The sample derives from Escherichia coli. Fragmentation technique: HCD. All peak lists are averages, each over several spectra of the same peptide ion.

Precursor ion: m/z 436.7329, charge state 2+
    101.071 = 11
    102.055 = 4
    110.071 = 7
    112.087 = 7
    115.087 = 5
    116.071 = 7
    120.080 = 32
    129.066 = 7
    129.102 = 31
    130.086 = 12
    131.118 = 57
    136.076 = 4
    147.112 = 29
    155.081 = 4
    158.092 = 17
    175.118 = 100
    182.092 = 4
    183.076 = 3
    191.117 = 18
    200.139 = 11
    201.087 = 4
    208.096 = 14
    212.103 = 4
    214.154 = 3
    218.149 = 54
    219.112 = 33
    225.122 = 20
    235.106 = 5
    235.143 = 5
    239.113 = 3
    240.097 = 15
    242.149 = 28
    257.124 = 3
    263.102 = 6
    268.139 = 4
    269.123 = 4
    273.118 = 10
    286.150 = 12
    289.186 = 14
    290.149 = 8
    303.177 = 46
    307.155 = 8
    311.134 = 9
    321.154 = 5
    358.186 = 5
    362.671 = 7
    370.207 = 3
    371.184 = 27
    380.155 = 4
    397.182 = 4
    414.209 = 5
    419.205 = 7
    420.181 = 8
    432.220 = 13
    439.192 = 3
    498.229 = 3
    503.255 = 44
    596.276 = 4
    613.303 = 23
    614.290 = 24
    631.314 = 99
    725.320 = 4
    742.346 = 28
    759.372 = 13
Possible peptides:
#1 LQQAEQR | 0.99
Molecular formula: C35H61N13O13
Monoisotopic mass: 871.4512 Da
Backbone bonds with an ion: 6 of 6
Source protein: Exodeoxyribonuclease 7 small subunit (xseB, P0A8G9)
Protein's organism: Escherichia coli
Order not fixed by the main ion series: none
Assigned peaks: immonium Q (101.071), immonium E (102.055), immonium R-NH3 (112.087), y1-NH3 (158.092), y1 (175.118), internal AE-H2O (183.076), internal AE (201.087), a2 (214.154), b2-NH3 (225.122), b2 (242.149), internal QQ (257.124), y2-NH3 (286.150), y2 (303.177), y5-H2O^2 (307.155), b3 (370.207), y6-H2O^2 (371.184), y3-H2O (414.209), y3 (432.220), y4 (503.255), y5-H2O (613.303), y5-NH3 (614.290), y5 (631.314), y6-NH3 (742.346), y6 (759.372)